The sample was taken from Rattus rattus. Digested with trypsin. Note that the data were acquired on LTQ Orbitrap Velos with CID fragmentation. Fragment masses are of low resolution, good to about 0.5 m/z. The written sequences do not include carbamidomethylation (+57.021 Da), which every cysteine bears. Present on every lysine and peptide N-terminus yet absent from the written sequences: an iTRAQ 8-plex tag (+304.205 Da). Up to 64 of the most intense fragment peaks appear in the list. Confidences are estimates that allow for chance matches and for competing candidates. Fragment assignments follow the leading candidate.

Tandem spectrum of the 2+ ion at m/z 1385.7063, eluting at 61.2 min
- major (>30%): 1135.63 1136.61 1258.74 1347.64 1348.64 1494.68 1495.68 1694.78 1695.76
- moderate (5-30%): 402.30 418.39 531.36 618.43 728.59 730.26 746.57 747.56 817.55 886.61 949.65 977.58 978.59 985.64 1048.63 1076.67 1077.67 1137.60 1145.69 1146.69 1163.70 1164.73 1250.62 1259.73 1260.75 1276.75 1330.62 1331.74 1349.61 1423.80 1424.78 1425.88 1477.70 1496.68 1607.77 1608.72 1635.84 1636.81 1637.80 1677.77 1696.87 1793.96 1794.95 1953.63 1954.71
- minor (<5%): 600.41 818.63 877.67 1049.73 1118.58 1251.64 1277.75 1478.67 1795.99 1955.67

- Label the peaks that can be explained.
  y3 +NIR = 402.30 | y6 +NVD = 730.26 | y7 +F = 877.67 | y10 +SGN = 1135.63 | y11 +D = 1250.62 | y12 +P = 1347.64 | y13 +F = 1494.68 | y14 +I = 1607.77 | y15 +S = 1694.78 | y16 +V = 1793.96 | b1 +L = 418.39 | b2 +I = 531.36 | b3 +S = 618.43 | b4 +Q = 746.57 | b5 +A = 817.55 | b6 +C = 977.58 | b7 +V = 1076.67 | b8 +S = 1163.70 | b9 +I = 1276.75 | b10 +F = 1423.80 | b12 +PD = 1635.84 | y10-NH3 = 1118.58 | y12-NH3 = 1330.62 | y13-NH3 = 1477.70 | y15-NH3 = 1677.77 | b3-H2O = 600.41 | b4-H2O = 728.59 | b8-H2O = 1145.69 | b9-H2O = 1258.74 | a6 = 949.65 | y9 or a7 = 1048.63 | b4+i = 747.56 | b5+i = 818.63 | b6+i = 978.59 | b7+i = 1077.67 | y10+i = 1136.61 | b8+i = 1164.73 | y11+i = 1251.64 | b9+i = 1277.75 | y12-NH3+i = 1331.74 | y12+i = 1348.64 | b10+i = 1424.78 | y13-NH3+i = 1478.67 | y13+i = 1495.68 | y14+i = 1608.72 | b12+i = 1636.81 | y15+i = 1695.76

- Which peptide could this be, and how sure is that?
  LISQACVSIFPDSGNFNVDNIR (99%)